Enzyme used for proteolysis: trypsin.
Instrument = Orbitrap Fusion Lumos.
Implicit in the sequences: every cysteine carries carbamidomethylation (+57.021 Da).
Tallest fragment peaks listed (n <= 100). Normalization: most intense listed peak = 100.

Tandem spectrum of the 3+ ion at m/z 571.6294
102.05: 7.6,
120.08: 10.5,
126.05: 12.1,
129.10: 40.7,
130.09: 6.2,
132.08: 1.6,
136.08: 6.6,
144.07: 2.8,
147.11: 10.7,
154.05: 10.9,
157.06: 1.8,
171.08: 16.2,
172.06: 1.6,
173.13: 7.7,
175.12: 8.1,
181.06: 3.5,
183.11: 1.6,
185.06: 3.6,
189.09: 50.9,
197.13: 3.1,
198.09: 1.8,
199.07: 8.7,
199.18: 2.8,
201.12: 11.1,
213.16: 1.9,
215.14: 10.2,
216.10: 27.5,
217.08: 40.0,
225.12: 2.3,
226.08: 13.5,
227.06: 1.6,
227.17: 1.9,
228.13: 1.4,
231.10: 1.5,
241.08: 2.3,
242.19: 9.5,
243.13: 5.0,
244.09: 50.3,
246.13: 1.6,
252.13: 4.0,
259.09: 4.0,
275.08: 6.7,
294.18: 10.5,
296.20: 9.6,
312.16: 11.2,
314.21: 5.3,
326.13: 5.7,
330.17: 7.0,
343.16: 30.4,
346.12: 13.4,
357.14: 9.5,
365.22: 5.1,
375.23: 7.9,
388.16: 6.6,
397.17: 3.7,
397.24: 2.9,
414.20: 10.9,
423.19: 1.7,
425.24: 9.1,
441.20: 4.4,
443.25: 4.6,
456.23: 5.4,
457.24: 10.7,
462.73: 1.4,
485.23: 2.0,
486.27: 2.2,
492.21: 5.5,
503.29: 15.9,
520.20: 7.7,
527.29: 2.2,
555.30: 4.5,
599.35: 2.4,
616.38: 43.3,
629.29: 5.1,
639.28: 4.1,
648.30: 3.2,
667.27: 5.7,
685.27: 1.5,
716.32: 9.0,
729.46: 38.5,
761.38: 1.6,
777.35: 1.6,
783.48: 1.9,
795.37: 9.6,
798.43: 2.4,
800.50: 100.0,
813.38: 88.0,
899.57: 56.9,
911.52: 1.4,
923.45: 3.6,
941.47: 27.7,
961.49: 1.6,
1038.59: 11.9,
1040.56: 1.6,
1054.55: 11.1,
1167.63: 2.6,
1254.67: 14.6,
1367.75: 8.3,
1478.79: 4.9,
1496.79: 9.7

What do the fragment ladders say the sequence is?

Precursor: m/z 571.6294; charge: 3+; neutral mass: 1711.866 Da.

Here is the y series, read from the C-terminus and starting from water plus a proton (19.018):
y1 147.11: +128.09 = K
y2 294.18: +147.07 = F
y3 457.24: +163.06 = Y
y5 629.29: +172.05 = perhaps D + G (order unknown)
y6 716.32: +87.03 = S
y7 813.38: +97.06 = P
y8 941.47: +128.09 = K
y9 1054.55: +113.08 = L/I
y10 1167.63: +113.08 = L/I
y11 1254.67: +87.04 = S
y12 1367.75: +113.08 = L/I
y13 1496.79: +129.04 = E
What is left from the last y ion to MH+: 216.08 = perhaps D + T, or E + S (order unknown)

Starting from a proton (1.007), the b series reads from the N-terminus:
b2 217.08: +216.07 = perhaps D + T, or E + S (order unknown)
b3 346.12: +129.04 = E

Together the steps give <gap 216.07>ELSLLKPS<gap 172.05>YFK, with each open stretch written as its mass. L stands for leucine or isoleucine, which have the same mass.

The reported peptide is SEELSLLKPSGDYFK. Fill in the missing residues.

216.07 Da is SE, whose residues add up to 216.075.
172.05 Da is GD, whose residues add up to 172.048.
Its calculated mass is 1711.867 Da, and the precursor gives 1711.866.

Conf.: 0.99
Ion assignments: 147.11 = y1 +K | 294.18 = y2 +F | 457.24 = y3 +Y | 629.29 = y5 +GD | 716.32 = y6 +S | 813.38 = y7 +P | 941.47 = y8 +K | 1054.55 = y9 +L | 1167.63 = y10 +L | 1254.67 = y11 +S | 1367.75 = y12 +L | 1496.79 = y13 +E | 217.08 = b2 +SE | 346.12 = b3 +E | 129.10 = y1-H2O | 130.09 = y1-NH3 | 795.37 = y7-H2O | 923.45 = y8-H2O | 462.73 = y8-NH3++ | 1478.79 = y13-H2O | 199.07 = b2-H2O | 441.20 = b4-H2O | 189.09 = a2 | 296.20 = internal LSL-H2O | 312.16 = internal ELS-H2O | 314.21 = internal LSL | 330.17 = internal ELS | 357.14 = internal PSGD | 443.25 = internal ELSL | 520.20 = internal PSGDY | 667.27 = internal PSGDYF | 102.05 = E immonium | 120.08 = F immonium | 136.08 = Y immonium